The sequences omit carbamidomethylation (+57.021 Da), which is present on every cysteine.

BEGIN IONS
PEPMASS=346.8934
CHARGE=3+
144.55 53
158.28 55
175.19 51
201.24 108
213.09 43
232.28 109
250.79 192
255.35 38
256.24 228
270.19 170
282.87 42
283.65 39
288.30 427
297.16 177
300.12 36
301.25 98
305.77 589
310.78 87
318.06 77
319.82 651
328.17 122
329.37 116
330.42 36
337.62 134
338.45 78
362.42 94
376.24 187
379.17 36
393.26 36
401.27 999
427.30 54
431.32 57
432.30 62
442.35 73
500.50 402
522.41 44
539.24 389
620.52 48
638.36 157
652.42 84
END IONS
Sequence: LKEPAVLLR [90%]
Mods: none
Share of listed intensity explained: 60%
Order not fixed by the main ion series: L1-A5
Peaks accounted for: 401.27 (y_3), 319.82 (b_6++), 288.30 (y_2), 500.50 (y_4), 539.24 (b_5), 250.79 (y_4++), 376.24 (b_7++), 270.19 (b_5++ or y_2-H2O), 638.36 (b_6), 201.24 (y_3++), 310.78 (b_6-H2O++), 144.55 (y_2++), 175.19 (y_1)

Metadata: Material from Oryza sativa was analysed. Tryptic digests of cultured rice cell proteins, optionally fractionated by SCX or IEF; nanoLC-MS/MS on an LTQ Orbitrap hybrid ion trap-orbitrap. Conditions of this sample: material: undifferentiated cultured cells; extract: tryptic digest. Digestion: trypsin. Note that the instrument was LTQ Orbitrap. The fragment scans are low resolution (about ±0.5 m/z).